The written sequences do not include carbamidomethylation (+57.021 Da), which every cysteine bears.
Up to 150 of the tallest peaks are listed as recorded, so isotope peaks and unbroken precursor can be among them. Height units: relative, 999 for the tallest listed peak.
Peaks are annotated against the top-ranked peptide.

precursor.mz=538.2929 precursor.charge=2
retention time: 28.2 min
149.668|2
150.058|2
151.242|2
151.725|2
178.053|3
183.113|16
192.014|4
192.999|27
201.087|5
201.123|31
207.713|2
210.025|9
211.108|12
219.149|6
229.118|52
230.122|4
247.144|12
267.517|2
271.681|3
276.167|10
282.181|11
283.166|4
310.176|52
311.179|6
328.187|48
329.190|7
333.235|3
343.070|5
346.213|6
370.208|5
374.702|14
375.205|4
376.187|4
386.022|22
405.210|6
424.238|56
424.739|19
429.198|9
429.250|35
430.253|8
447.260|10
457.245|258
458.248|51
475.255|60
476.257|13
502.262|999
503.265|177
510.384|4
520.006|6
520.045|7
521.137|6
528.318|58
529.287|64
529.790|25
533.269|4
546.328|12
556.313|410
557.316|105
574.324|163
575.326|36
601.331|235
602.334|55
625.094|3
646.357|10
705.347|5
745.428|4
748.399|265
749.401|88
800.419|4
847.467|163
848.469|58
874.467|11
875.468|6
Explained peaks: 201.123 is a2+; 211.108 is b2-H2O+; 219.149 is int VF-CO; 229.118 is b2+; 230.122 is b2+ isotope; 247.144 is int VF; 276.167 is y2+; 310.176 is b3-H2O+; 311.179 is b3-H2O+ isotope; 328.187 is b3+; 329.190 is b3+ isotope; 346.213 is int VVF; 374.702 is y6++; 375.205 is y6++ isotope; 405.210 is y3+; 424.238 is y7++; 424.739 is y7++ isotope; 447.260 is a4+; 457.245 is b4-H2O+; 458.248 is b4-H2O+ isotope; 475.255 is b4+; 476.257 is b4+ isotope; 502.262 is y4+; 503.265 is y4+ isotope; 529.287 is precursor-H2O++; 529.790 is precursor-H2O++ isotope; 546.328 is a5+; 556.313 is b5-H2O+; 557.316 is b5-H2O+ isotope; 574.324 is b5+; 575.326 is b5+ isotope; 601.331 is y5+; 602.334 is y5+ isotope; 748.399 is y6+; 749.401 is y6+ isotope; 800.419 is b7+; 847.467 is y7+; 848.469 is y7+ isotope
Hits:
  EVVFVPETR, probability 0.99
Mods: none | Molecular formula: C49H78N12O15 | Precursor error: +0.3 ppm | Bonds covered: 6 of 8 | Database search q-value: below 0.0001 | Stretches of unproven order: E1-V2, T8-R9

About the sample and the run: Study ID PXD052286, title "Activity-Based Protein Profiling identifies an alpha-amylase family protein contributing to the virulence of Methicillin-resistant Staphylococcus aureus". Species sampled: Staphylococcus aureus. Activity-based protein profiling was used to find active retaining glycosidases in methicillin-resistant Staphylococcus aureus as possible drug targets. Live USA300 JE2 cells were labelled with a cocktail of three biotinylated glycosidase probes or with DMSO vehicle, in three biological replicates, and the probe-bound proteins were enriched on streptavidin and identified by LC-MS/MS. Candidate enzymes were then tested by CRISPRi silencing for growth, biofilm formation and virulence. Experimental condition: strain: USA300 JE2; material: cells; medium: tryptic soy agar with 100 mM MgCl2; time: 24 h growth; extract: streptavidin enrichment of probe-labelled proteins. enzyme=trypsin. Peptides were fragmented with CID and the spectra were recorded on LTQ Orbitrap.